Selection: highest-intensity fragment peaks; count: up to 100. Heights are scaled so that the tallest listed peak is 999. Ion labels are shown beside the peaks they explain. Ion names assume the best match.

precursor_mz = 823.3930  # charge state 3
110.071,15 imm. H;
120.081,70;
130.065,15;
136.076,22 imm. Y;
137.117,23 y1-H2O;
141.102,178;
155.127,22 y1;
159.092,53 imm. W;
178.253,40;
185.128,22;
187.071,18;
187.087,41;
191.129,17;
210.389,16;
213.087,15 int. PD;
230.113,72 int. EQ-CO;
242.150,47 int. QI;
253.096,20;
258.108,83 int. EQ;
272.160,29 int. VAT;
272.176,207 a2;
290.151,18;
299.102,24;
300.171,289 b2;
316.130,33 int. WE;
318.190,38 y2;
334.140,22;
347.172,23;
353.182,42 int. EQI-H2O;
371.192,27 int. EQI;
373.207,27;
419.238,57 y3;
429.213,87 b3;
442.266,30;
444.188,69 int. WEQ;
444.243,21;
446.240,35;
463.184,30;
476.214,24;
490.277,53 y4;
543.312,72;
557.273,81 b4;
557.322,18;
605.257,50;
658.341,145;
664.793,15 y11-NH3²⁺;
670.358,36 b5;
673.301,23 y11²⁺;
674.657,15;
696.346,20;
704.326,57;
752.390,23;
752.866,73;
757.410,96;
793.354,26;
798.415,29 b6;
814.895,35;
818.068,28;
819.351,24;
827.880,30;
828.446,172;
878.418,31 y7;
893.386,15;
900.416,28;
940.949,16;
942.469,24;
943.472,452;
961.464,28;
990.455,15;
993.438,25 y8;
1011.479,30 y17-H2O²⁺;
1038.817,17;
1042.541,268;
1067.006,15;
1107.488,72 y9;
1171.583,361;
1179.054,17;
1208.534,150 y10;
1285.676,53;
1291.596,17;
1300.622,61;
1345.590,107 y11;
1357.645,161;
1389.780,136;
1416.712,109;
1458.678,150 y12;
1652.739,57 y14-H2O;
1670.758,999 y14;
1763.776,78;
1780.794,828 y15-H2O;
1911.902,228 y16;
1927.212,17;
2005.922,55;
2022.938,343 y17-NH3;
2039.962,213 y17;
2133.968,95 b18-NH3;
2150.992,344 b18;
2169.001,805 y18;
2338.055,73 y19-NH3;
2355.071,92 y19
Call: IWEQIQPDLHTNDEC(+57.02)VATYK(+8.01)
Reliability: secure
Competing matches: none found
PTMs: carbamidomethylation on C15 and a heavy SILAC label on K20
Formula: C102[13C]6H162N26[15N]2O36S
Monoisotopic mass: 2467.1569 Da
Bond coverage: 16 of 19
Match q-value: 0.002
Precursor neutral mass: 2467.157 Da
Residues whose order the peaks leave open: P7-D8, E14-V16

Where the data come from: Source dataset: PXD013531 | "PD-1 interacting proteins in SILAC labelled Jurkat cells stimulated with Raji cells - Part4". Source species: Homo sapiens. enzyme=trypsin. Acquired on Orbitrap Fusion Lumos. Processing: isotope clusters collapsed and converted to charge 1; other peaks left as measured.